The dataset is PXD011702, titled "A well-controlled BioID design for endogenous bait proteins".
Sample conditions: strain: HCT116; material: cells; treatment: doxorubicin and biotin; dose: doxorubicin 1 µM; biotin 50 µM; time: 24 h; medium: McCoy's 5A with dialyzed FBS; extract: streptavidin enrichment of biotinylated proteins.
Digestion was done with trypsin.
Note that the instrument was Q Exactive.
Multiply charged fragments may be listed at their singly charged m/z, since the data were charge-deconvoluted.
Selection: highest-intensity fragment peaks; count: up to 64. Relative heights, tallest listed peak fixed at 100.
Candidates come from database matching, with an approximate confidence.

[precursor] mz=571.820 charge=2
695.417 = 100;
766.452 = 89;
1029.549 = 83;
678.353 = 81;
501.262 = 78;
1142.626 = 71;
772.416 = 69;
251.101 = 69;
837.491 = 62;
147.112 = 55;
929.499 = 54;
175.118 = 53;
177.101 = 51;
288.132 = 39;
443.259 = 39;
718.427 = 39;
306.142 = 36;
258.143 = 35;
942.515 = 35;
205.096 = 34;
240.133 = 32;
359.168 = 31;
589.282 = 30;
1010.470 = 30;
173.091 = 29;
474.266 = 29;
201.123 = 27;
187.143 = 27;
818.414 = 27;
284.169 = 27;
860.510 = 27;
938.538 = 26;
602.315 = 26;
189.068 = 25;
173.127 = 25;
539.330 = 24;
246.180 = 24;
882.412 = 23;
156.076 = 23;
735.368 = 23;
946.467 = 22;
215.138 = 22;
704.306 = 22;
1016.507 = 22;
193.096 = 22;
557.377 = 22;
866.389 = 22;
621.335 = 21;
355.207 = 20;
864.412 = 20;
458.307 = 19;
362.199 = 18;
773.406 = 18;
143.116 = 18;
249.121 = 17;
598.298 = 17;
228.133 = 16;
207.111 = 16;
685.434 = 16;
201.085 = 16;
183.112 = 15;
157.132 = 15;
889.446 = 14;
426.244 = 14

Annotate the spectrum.
147.112 y1, 177.101 a2, 205.096 b2, 228.133 internal AGV, 284.169 y2, 288.132 b3-H2O, 306.142 b3, 355.207 y3, 359.168 b4-H2O, 426.244 y4, 539.330 y5, 695.417 y7, 766.452 y8, 837.491 y9, 938.538 y10, 1142.626 prec

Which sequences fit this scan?
GFTAAGVLAAHK (almost certain, 99%)

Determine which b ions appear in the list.
b2 and b3.

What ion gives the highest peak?
m/z: 695.417 | Ion: y7 | Description: the last 7 residues (GVLAAHK), charge 1+